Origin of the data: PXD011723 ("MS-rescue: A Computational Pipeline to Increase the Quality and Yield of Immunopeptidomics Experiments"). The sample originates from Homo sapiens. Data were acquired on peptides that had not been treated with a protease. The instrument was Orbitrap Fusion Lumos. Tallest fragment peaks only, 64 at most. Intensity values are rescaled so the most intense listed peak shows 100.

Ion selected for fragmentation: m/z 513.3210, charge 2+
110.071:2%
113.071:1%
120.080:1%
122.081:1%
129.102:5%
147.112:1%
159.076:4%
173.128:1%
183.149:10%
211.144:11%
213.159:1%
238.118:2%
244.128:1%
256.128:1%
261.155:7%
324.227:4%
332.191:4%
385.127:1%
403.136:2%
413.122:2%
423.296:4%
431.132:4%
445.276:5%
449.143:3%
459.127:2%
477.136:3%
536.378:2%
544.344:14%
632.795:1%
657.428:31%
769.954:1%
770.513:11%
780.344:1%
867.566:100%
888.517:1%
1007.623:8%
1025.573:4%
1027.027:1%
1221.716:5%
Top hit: GTPLLVIANK (very high)
PTMs: none | Theoretical neutral mass: 1024.6281 Da | Share of listed intensity explained: 82% | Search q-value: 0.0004 | From protein: ADP-ribosylation factor-like protein 4C (ARL4C, P56559) | Protein positions: 119-128 | Residues whose order the peaks leave open: G1-T2
Ion assignments:
110.071:2% = unknown
113.071:1% = unknown
120.080:1% = unknown
122.081:1% = unknown
129.102:5% = y1-H2O+
147.112:1% = y1+
159.076:4% = b2+
173.128:1% = unknown
183.149:10% = internal PL-CO
211.144:11% = internal PL
213.159:1% = internal LV
238.118:2% = b3-H2O+
244.128:1% = y2-NH3+
256.128:1% = b3+
261.155:7% = y2+
324.227:4% = internal PLL
332.191:4% = y3+
385.127:1% = unknown
403.136:2% = unknown
413.122:2% = unknown
423.296:4% = internal PLLV
431.132:4% = unknown
445.276:5% = y4+
449.143:3% = unknown
459.127:2% = unknown
477.136:3% = unknown
536.378:2% = internal PLLVI
544.344:14% = y5+
632.795:1% = unknown
657.428:31% = y6+
769.954:1% = unknown
770.513:11% = y7+
780.344:1% = unknown
867.566:100% = y8+
888.517:1% = unknown
1007.623:8% = unknown
1025.573:4% = unknown
1027.027:1% = unknown
1221.716:5% = unknown